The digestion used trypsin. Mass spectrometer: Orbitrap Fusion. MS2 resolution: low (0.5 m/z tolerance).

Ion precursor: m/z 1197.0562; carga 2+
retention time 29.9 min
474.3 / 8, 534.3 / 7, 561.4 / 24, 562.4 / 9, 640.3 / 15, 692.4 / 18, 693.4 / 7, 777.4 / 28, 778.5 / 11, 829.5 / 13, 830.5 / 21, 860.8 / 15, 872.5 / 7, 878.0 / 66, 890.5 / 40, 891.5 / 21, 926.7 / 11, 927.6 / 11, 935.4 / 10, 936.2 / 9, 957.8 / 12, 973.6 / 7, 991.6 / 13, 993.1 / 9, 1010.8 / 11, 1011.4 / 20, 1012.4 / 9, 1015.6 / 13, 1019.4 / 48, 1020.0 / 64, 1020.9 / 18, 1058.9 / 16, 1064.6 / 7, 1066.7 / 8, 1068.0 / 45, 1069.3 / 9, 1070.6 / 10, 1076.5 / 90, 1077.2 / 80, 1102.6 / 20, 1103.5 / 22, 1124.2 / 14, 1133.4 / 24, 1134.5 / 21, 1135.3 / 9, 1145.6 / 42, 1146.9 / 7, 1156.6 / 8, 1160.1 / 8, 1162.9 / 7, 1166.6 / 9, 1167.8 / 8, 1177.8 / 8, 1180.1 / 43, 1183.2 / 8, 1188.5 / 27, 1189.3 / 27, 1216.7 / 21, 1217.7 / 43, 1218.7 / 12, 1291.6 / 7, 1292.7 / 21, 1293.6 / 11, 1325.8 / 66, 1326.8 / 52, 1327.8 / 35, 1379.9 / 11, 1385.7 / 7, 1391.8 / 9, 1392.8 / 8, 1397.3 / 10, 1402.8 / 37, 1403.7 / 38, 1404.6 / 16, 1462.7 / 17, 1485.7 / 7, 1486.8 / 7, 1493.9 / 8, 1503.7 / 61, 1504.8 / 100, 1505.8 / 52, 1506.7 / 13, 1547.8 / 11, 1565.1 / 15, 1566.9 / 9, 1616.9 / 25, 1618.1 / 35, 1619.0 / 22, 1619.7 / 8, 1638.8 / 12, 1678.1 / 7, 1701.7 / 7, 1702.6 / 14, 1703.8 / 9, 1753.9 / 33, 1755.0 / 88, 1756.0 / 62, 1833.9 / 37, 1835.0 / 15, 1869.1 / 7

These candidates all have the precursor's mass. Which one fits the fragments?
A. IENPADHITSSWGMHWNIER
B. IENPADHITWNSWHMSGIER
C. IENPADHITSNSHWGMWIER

Candidate B: IENPADHITWNSWHMSGIER.

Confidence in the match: near certain
Marked peaks: 474.3 -> y_4, 561.4 -> y_5, 562.4 -> y_5 isotope, 640.3 -> b_6, 692.4 -> y_6, 693.4 -> y_6 isotope, 777.4 -> b_7, 778.5 -> b_7 isotope, 829.5 -> y_7, 872.5 -> b_8-H2O, 890.5 -> b_8, 891.5 -> b_8 isotope, 973.6 -> b_9-H2O, 991.6 -> b_9, 1015.6 -> y_8, 1019.4 -> y_17++, 1076.5 -> y_18++, 1102.6 -> y_9, 1216.7 -> y_10, 1291.6 -> b_11, 1385.7 -> y_11-NH3, 1402.8 -> y_11, 1403.7 -> y_11 isotope, 1485.7 -> y_12-H2O, 1486.8 -> y_12-H2O isotope, 1503.7 -> y_12, 1547.8 -> b_13-NH3, 1616.9 -> y_13, 1701.7 -> b_14, 1753.9 -> y_14, 1869.1 -> y_15